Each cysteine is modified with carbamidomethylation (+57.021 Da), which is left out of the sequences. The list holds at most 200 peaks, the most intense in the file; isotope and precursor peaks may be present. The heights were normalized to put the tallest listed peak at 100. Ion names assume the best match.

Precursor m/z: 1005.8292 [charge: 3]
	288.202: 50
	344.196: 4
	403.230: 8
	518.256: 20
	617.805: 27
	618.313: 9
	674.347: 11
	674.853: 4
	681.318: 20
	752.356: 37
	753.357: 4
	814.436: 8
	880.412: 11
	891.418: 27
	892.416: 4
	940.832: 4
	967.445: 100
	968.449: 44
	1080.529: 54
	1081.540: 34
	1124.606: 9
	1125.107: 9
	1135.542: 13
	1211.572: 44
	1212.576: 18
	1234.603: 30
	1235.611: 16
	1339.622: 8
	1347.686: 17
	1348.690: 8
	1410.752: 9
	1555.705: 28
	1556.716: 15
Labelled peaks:
288.202,y2+
403.230,y3+
518.256,y4+
681.318,y5+
752.356,y6+
880.412,y7+
967.445,y8+
1080.529,y9+
1211.572,y10+
1339.622,y11+
1555.705,y13+
891.418,b8+
1135.542,b10+
1234.603,b11+
617.805,b11++
1347.686,b12+
674.347,b12++
344.196,internal-PFV
674.853,b12++ iso1
753.357,y6+ iso1
892.416,b8+ iso1
968.449,y8+ iso1
1081.540,y9+ iso1
1212.576,y10+ iso1
1235.611,b11+ iso1
1348.690,b12+ iso1
1556.716,y13+ iso1
Proposed sequence: AFADKQETPFVLIDTQMISQAYDDLR
Estimated confidence: 0.99
Not ruled out: none
Chemical formula: C134H207N33O44S; Mass error: -1.2 ppm; Explained intensity: 93%; Cleavages seen: 15 of 25; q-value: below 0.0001; Measured neutral mass: 3014.466 Da

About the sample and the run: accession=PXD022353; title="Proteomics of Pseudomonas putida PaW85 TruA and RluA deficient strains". The sample comes from Pseudomonas putida KT2440. Sample details: strain: PaW85 (KT2440 isogenic); material: whole cells; genotype: truA deletion; medium: M9 glucose + casamino acids; time: mid-log phase. Proteins were subjected to digestion with trypsin. The measurements were made on LTQ Orbitrap XL.